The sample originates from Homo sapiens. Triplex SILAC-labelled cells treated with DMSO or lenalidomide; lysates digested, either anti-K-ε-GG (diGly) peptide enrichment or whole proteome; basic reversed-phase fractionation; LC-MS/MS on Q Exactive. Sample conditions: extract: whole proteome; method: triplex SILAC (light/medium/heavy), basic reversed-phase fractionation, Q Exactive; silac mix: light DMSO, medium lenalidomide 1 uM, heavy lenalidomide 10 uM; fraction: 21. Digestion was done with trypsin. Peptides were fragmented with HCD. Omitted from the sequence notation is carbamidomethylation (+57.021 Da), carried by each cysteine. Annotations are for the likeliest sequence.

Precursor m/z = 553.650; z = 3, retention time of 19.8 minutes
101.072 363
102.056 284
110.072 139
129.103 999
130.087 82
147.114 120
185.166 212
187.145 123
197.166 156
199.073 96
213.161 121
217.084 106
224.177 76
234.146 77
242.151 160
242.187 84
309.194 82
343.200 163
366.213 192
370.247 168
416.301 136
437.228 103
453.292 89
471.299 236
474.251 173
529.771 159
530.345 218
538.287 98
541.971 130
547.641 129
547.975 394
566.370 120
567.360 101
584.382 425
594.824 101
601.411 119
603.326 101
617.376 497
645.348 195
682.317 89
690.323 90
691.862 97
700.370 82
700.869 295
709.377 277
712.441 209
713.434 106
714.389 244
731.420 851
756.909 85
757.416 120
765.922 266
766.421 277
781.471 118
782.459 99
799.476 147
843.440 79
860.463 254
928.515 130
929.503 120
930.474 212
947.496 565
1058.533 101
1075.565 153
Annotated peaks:
* 147.114 = y1 +K
* 416.301 = y3 +LR
* 530.345 = y4 +N
* 617.376 = y5 +S
* 309.194 = y5++
* 731.420 = y6 +N
* 366.213 = y6++
* 860.463 = y7 +E
* 947.496 = y8 +S
* 474.251 = y8++
* 1075.565 = y9 +Q
* 538.287 = y9++
* 594.824 = y10++ +L
* 645.348 = y11++ +T
* 709.377 = y12++ +Q
* 765.922 = y13++ +L
* 242.187 = b2 +KL
* 370.247 = b3 +Q
* 471.299 = b4 +T
* 584.382 = b5 +L
* 712.441 = b6 +Q
* 799.476 = b7 +S
* 928.515 = b8 +E
* 756.909 = b13++
* 129.103 = y1-H2O
* 130.087 = y1-NH3
* 714.389 = y6-NH3
* 843.440 = y7-NH3
* 930.474 = y8-NH3
* 1058.533 = y9-NH3
* 529.771 = y9-NH3++
* 700.370 = y12-H2O++
* 700.869 = y12-NH3++
* 224.177 = b2-H2O
* 566.370 = b5-H2O
* 547.641 = p-H2O+++
* 547.975 = p-NH3+++
* 199.073 = int SE-H2O
* 217.084 = int SE
* 242.151 = int LQ
* 343.200 = int LQT
* 101.072 = immonium Q
* 102.056 = immonium E
* 757.416 = b13++ M+1
* 766.421 = y13++ M+1
Peptide call: KLQTLQSENSNLRK
Conf.: 99%
Chemical formula: C69H123N23O24; Explained intensity: 82%; Bonds covered: 12 of 13; Source protein: ARF GTPase-activating protein GIT2 (GIT2, Q14161); Organism: Homo sapiens; Neutral mass: 1657.928 Da; Stretches of unproven order: L12-R13